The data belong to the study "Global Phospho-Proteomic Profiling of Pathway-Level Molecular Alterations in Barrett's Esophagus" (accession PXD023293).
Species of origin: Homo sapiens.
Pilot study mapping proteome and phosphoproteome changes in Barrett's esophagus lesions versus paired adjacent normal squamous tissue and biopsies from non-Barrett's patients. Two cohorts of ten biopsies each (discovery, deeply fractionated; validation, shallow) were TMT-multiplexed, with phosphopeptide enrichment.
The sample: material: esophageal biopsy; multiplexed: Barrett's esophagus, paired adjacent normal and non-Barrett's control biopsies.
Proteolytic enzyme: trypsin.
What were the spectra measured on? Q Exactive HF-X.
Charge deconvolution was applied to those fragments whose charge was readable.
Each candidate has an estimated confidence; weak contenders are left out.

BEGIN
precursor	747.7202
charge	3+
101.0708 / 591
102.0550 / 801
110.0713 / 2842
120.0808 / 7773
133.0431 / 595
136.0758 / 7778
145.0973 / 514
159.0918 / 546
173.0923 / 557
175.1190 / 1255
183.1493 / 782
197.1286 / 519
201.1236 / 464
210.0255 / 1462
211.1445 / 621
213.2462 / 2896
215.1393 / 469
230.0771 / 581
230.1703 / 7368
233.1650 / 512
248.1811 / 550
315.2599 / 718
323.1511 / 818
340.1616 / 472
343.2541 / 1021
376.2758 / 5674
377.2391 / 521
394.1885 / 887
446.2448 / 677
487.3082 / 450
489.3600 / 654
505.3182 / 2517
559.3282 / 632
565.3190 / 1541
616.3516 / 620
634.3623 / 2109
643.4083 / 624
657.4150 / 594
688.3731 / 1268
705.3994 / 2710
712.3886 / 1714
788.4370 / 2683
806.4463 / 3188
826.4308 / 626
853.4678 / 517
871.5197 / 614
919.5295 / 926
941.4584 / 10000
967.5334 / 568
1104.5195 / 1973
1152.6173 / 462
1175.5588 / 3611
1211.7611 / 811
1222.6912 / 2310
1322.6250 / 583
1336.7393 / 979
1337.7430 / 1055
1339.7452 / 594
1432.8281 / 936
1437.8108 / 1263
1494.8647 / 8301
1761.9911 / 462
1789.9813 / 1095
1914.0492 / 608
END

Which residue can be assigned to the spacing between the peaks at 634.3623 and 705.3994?
Spacing 71.0371 -> alanine (A), residue mass 71.0371.

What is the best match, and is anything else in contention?
(+229.16)-FSTFNDYAFLTAEEK(+229.16) (high, 99%)

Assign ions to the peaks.
* 941.4584 = b(6)
* 136.0758 = imm(Y)
* 120.0808 = imm(F)
* 230.1703 = tag ion
* 376.2758 = y(1)
* 1175.5588 = b(8)
* 806.4463 = y(5)
* 705.3994 = y(4)
* 788.4370 = y(5)-H2O
* 505.3182 = y(2)
* 634.3623 = y(3)
* 1104.5195 = b(7)
* 712.3886 = b(4)
* 565.3190 = b(3)
* 688.3731 = y(4)-NH3
* 919.5295 = y(6)
* 102.0550 = imm(E)
* 826.4308 = b(5)
* 616.3516 = y(3)-H2O
* 1322.6250 = b(9)
* 230.0771 = internal ND
* 173.0923 = internal TA
* 377.2391 = b(1)
* 197.1286 = internal LT-H2O
* 145.0973 = internal TA-CO
* 215.1393 = internal LT
* 487.3082 = y(2)-H2O

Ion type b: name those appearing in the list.
b1, b3, b4, b5, b6, b7, b8 and b9.